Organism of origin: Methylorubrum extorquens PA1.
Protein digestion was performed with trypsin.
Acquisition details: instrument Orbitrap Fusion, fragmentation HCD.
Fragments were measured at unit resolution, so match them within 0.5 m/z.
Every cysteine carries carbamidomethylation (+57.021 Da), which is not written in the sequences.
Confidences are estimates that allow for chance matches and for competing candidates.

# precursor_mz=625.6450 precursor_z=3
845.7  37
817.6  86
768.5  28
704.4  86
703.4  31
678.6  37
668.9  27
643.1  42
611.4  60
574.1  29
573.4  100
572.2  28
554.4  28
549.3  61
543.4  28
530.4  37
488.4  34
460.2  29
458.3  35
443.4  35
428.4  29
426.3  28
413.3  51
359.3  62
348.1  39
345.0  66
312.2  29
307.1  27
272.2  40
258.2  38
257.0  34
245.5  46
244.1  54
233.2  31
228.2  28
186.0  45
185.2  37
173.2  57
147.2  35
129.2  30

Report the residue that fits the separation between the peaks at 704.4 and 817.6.
Spacing 113.2 -> leucine or isoleucine (L/I), residue mass 113.1.

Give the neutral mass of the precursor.
Subtract 1.00728 from the m/z and multiply the result by 3: 1873.913 Da.

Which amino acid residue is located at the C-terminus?
K = lysine.

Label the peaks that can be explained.
573.4 = y5; 704.4 = y6; 817.6 = y7; 173.2 = a2; 244.1 = y2; 643.1 = b11-H2O 2+; 272.2 = b3; 147.2 = y1; 458.3 = b4; 129.2 = y1-H2O; 543.4 = a5; 426.3 = y4-H2O

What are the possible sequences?
SLAWIQDDELMEVTPK
Probability: 0.99